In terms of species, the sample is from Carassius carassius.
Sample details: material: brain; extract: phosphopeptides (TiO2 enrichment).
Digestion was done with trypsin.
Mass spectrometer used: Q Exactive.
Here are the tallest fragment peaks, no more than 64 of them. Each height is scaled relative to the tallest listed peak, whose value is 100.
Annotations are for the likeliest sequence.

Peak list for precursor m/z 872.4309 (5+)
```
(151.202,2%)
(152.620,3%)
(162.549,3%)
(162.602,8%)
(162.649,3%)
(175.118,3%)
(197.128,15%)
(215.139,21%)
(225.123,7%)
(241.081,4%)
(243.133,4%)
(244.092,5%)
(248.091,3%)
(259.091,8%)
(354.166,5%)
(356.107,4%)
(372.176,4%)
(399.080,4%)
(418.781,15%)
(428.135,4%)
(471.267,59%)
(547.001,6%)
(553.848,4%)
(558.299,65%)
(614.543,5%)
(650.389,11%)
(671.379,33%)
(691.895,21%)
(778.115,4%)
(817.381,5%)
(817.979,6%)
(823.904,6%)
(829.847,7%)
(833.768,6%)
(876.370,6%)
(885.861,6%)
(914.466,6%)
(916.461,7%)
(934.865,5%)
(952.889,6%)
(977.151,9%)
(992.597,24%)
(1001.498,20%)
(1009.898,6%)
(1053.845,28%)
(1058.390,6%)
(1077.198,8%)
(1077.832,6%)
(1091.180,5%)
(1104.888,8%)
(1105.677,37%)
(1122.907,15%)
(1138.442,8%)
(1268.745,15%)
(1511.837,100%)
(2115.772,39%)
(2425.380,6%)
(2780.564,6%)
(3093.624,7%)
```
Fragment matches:
175.118,y1
471.267,y4
558.299,y5
671.379,y6
914.466,y8
1001.498,y9
992.597,b9
1105.677,b10
1268.745,b11
691.895,b12^2+
1511.837,b13
1077.198,b30^3+
197.128,internal-TL-18
215.139,internal-TL
244.092,internal-NE
Peptide: RRPTPATLVIYNEPSASGDDKQTTSNQTEAQSDQLSPAQR
Conf.: 90%
Mods: none; Theoretical neutral mass: 4357.1171 Da; Cleavages seen: 12 of 39; Protein match: Protein phosphatase 1 regulatory subunit 1C isoform X2 (ppp1r1c, A0A6P6Q0M0); Measured neutral mass: 4357.118 Da